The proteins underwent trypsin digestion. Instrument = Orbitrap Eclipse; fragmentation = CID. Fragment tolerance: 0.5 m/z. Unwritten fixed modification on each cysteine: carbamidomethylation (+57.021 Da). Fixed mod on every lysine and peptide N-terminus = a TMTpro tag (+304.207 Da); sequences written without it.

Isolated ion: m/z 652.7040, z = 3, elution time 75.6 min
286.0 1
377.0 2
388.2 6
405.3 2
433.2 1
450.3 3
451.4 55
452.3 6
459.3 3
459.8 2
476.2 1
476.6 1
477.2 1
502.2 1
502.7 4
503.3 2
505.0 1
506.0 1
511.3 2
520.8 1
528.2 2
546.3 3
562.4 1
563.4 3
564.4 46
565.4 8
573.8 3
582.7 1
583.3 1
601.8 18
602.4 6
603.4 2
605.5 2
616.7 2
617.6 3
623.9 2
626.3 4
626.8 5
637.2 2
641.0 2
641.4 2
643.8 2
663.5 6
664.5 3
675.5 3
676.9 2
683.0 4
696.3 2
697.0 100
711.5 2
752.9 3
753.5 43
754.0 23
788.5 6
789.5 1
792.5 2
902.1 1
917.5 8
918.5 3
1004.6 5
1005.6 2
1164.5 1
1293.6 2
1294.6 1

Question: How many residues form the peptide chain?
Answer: 11 residues long.

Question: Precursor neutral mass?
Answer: 1955.090 Da, the result of (m/z minus 1.00728) times 3.

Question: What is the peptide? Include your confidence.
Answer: QELLESCEVLK [confident, 99%]

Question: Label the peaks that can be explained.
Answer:
mz,ion
450.3,b5-H2O++
451.4,y1+
452.3,y1+ iso1
459.3,b5++
502.7,b6++
511.3,y6-H2O++
564.4,y2+
565.4,y2+ iso1
573.8,b7-H2O++
641.4,y8++
663.5,y3+
664.5,y3+ iso1
675.5,b3+
697.0,b9++
753.5,b10++
788.5,b4+
789.5,b4+ iso1
792.5,y4+
917.5,b5+
918.5,b5+ iso1
1004.6,b6+
1005.6,b6+ iso1
1293.6,b8+
1294.6,b8+ iso1